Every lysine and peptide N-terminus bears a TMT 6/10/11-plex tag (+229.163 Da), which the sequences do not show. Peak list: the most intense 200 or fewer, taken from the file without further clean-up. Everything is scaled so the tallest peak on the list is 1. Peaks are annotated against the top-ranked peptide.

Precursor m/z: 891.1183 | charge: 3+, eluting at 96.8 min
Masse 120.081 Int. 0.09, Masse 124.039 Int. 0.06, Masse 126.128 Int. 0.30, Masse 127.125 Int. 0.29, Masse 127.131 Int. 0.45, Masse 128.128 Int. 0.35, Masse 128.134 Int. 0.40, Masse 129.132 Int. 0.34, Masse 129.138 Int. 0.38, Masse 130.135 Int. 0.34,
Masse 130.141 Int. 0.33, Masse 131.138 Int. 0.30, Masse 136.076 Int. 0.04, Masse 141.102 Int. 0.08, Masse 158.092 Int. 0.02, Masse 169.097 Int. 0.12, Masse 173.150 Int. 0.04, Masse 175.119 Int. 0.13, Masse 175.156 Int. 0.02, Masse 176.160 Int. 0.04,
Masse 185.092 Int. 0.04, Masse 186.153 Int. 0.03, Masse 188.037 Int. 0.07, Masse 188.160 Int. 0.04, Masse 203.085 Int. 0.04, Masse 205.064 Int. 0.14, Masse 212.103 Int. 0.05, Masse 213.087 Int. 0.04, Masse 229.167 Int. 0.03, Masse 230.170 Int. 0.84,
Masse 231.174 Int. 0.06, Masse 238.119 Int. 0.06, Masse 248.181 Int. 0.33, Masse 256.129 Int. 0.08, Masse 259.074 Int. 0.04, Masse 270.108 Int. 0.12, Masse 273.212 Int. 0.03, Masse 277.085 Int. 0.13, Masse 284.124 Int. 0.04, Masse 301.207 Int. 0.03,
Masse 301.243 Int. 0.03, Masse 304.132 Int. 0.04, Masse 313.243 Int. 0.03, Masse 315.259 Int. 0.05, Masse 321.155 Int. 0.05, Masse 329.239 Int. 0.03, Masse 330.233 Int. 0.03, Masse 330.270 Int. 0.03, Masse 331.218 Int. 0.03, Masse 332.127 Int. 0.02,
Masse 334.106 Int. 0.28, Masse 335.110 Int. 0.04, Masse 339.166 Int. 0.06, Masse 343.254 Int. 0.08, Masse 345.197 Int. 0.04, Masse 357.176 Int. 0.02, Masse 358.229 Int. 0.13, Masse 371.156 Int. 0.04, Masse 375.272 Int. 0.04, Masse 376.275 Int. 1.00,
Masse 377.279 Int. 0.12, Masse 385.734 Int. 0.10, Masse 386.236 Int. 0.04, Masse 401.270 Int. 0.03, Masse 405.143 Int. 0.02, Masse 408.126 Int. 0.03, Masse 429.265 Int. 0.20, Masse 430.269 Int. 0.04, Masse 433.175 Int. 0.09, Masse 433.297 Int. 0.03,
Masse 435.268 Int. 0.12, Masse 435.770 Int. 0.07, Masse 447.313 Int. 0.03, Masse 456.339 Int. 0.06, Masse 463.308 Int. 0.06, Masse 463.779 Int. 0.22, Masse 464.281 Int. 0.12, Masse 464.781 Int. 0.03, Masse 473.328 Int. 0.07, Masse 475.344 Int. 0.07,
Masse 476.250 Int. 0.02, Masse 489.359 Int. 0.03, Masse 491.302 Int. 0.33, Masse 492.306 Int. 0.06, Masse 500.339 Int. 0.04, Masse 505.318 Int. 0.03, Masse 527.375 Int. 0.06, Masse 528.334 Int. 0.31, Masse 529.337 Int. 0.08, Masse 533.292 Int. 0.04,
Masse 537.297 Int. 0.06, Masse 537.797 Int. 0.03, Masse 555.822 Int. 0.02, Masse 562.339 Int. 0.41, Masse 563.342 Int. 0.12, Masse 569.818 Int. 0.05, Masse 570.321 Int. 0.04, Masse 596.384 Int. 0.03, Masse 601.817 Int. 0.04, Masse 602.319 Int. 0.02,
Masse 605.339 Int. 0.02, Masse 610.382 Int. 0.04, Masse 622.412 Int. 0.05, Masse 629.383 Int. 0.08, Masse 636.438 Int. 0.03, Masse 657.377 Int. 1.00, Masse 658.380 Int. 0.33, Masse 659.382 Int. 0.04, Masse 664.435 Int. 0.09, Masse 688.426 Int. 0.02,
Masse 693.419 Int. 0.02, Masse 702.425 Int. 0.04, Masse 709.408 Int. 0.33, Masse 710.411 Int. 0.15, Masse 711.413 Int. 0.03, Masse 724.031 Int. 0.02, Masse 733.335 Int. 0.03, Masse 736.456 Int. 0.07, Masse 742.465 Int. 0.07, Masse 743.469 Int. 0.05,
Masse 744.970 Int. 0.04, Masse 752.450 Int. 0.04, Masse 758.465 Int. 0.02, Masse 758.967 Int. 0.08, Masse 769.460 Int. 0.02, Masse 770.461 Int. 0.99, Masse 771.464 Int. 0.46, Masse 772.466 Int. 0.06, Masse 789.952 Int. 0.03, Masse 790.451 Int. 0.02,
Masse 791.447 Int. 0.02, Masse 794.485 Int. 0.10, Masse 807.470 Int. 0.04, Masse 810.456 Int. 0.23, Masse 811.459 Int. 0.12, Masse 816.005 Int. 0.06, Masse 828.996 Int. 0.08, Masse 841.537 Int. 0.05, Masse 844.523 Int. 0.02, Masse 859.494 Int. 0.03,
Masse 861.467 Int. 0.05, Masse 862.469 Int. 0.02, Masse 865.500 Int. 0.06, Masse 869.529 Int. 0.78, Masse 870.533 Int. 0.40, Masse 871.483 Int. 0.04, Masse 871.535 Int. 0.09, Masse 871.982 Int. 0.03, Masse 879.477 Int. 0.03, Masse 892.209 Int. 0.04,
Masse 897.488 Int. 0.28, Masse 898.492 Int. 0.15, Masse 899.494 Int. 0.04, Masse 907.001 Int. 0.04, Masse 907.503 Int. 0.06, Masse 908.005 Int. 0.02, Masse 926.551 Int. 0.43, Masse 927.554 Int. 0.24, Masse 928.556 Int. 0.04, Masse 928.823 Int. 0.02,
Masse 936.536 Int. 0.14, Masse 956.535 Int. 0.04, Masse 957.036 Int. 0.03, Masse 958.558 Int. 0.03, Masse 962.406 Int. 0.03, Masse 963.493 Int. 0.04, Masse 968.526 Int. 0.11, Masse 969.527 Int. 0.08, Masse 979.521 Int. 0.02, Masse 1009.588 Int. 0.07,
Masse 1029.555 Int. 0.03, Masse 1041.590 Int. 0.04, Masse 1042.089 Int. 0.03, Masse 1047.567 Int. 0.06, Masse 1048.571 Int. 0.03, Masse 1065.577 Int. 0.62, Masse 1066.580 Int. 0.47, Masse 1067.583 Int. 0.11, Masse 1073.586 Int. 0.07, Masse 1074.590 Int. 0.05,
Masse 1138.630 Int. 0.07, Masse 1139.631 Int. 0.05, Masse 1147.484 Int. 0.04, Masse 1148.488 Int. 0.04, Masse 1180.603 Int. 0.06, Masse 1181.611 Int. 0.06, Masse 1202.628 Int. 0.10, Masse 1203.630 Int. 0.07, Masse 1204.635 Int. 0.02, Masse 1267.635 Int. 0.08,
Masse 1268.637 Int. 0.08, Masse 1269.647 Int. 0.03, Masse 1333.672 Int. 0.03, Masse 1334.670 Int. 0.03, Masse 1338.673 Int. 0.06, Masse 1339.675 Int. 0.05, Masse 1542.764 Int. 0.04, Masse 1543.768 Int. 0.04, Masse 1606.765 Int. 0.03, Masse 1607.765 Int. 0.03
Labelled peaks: 376.28 y1 +K, 491.30 y2 +D, 562.34 y3 +A, 709.41 y4 +F, 810.46 y5 +T, 897.49 y6 +S, 968.53 y7 +A, 1065.58 y8 +P, 533.29 y8++, 1180.60 y9 +D, 1267.64 y10 +S, 1338.67 y11 +A, 358.23 b1 +Q, 429.27 b2 +A, 528.33 b3 +V, 657.38 b4 +E, 770.46 b5 +I, 869.53 b6 +V, 926.55 b7 +G, 1073.59 b8 +M[Oxidation], 1202.63 b9 +E, 1333.67 b10 +M, 1606.77 b13 +ASD, 879.48 y6-H2O, 476.25 y7-NH3++, 1047.57 y8-H2O, 752.45 b5-H2O, 1009.59 b8-CH4SO, 1138.63 b9-CH4SO, 1542.76 b13-CH4SO, 330.23 a1, 401.27 a2, 500.34 a3, 629.38 a4, 742.47 a5, 841.54 a6, 141.10 internal PA-CO, 169.10 internal PA, 185.09 internal DP-CO, 203.09 internal MA, 205.06 internal GM[Oxidation], 213.09 internal DP, 238.12 internal PAS-H2O, 256.13 internal PAS, 259.07 internal M[Oxidation]E-H2O, 277.09 internal M[Oxidation]E, 284.12 internal DPA, 304.13 internal VGM[Oxidation], 332.13 internal EMA, 334.11 internal GM[Oxidation]E, 357.18 internal PAST, 371.16 internal ASDP, 405.14 internal MASD, 408.13 internal M[Oxidation]EM, 433.18 internal VGM[Oxidation]E, 120.08 imm F, 230.17 cleaved tag, 126.13 reporter, 127.13 reporter, 127.13 reporter, 128.13 reporter, 128.13 reporter, 129.13 reporter, 129.14 reporter, 130.14 reporter, 130.14 reporter, 131.14 reporter, 231.17 cleaved tag isotope, 335.11 internal GM[Oxidation]E isotope, 377.28 y1 isotope, 430.27 b2 isotope, 492.31 y2 isotope, 529.34 b3 isotope, 563.34 y3 isotope, 658.38 b4 isotope, 659.38 b4 2nd isotope, 710.41 y4 isotope, 711.41 y4 2nd isotope, 743.47 a5 isotope, 771.46 b5 isotope, 772.47 b5 2nd isotope, 811.46 y5 isotope, 870.53 b6 isotope, 871.54 b6 2nd isotope, 898.49 y6 isotope, 899.49 y6 2nd isotope, 927.55 b7 isotope, 928.56 b7 2nd isotope, 969.53 y7 isotope, 1048.57 y8-H2O isotope, 1066.58 y8 isotope, 1067.58 y8 2nd isotope, 1074.59 b8 isotope, 1139.63 b9-CH4SO isotope, 1181.61 y9 isotope, 1203.63 b9 isotope, 1204.64 b9 2nd isotope, 1268.64 y10 isotope, 1269.65 y10 2nd isotope, 1334.67 b10 isotope, 1339.68 y11 isotope, 1543.77 b13-CH4SO isotope, 1607.77 b13 isotope
ID: QAVEIVGM[Oxidation]EMASDPASTFADK
Probability: 99%
PTMs: oxidation on M8
Precursor mass error: +1.7 ppm
Cleavages seen: 20 of 20
Observed mass: 2670.333 Da
Stretches of unproven order: none

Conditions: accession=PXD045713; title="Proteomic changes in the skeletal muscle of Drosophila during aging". Source organism: Drosophila melanogaster. The protein sample was treated with trypsin for digestion. These are HCD spectra acquired on Orbitrap Fusion.